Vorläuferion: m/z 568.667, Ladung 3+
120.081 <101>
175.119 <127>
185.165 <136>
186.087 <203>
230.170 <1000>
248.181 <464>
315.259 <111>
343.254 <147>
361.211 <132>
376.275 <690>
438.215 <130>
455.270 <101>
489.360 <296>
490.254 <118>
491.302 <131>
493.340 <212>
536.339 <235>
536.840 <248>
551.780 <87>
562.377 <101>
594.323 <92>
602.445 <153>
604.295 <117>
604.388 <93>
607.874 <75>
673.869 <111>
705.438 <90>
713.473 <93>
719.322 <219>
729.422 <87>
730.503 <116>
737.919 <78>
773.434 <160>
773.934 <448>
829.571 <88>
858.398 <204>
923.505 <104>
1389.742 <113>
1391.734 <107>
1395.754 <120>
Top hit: [+229.1629]-MENDRVQLLK[+229.1629]
ID confidence: 0.99
Modified residues: a TMT 6/10/11-plex tag on the N-terminus and a TMT 6/10/11-plex tag on K10
Elemental formula: C68[13C]8H132N18[15N]2O21S
Monoisotopic mass: 1702.9806 Da
Share of listed intensity explained: 50%
Source protein: Guanylate-binding protein 1 (GBP1, P32455)
Residues: 535-544
Protein's organism: Homo sapiens
Interpreted peaks: 230.170 -> intact tag, 361.211 -> b1, 376.275 -> y1, 438.215 -> b5^2, 489.360 -> y2, 490.254 -> b2, 493.340 -> y6^2, 551.780 -> b7^2, 602.445 -> y3, 604.295 -> b3, 607.874 -> y8^2, 713.473 -> y4-NH3, 719.322 -> b4, 730.503 -> y4, 829.571 -> y5, 858.398 -> b5-NH3

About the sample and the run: The sample is from Homo sapiens. The digesting enzyme was trypsin. These are HCD spectra acquired on Q Exactive.